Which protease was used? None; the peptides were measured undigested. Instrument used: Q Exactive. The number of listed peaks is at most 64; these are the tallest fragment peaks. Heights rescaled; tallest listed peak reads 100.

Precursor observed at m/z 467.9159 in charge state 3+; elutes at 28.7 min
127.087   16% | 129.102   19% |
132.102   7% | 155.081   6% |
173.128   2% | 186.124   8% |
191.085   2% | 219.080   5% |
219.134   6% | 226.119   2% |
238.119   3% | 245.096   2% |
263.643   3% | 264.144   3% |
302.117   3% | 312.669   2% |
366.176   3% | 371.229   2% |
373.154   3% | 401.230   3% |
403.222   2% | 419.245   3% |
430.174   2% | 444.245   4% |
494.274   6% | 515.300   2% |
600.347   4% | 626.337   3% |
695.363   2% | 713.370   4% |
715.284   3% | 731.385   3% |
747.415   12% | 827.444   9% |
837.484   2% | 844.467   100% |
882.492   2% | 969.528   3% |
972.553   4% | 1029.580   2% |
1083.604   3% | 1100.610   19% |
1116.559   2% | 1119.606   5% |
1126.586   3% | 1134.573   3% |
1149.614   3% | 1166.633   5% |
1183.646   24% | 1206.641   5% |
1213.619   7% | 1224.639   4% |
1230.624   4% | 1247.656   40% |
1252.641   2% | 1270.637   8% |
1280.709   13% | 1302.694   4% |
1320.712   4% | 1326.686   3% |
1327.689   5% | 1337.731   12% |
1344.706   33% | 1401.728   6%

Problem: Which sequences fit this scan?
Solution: GPM[Oxidation]AGKPFRPQSL
Probability correct: 99%
Competing matches: n/a

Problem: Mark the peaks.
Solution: 127.087 is a2 | 132.102 is y1 | 155.081 is b2 | 186.124 is int. GK | 191.085 is int. M[Oxidation]A-28 | 219.080 is int. M[Oxidation]A | 219.134 is y2 | 226.119 is int. PQ | 238.119 is b3-64 | 245.096 is int. PM[Oxidation] | 302.117 is b3 | 366.176 is b5-64 | 373.154 is b4 | 401.230 is int. PFR | 430.174 is b5 | 444.245 is y4 | 494.274 is b6-64 | 515.300 is y9^2 | 600.347 is y5 | 626.337 is int. PFRPQ | 713.370 is int. PFRPQS | 747.415 is y6 | 827.444 is y7-17 | 844.467 is y7 | 972.553 is y8 | 1029.580 is y9 | 1100.610 is y10 | 1119.606 is b11-64 | 1206.641 is b12-64 | 1230.624 is y11-17 | 1247.656 is y11 | 1270.637 is b12 | 1280.709 is y12-64 | 1326.686 is y12-18 | 1327.689 is y12-17 | 1344.706 is y12 | 1401.728 is precursor

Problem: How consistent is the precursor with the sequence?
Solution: The deviation from the calculated m/z of 467.9151 is +1.7 ppm.

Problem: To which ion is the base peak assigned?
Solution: The ion y7 accounts for m/z 844.467: the last 7 residues (PFRPQSL), charge 1+.

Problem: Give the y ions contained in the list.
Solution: y1, y2, y4, y5, y6, y7, y8, y9, y10, y11 and y12.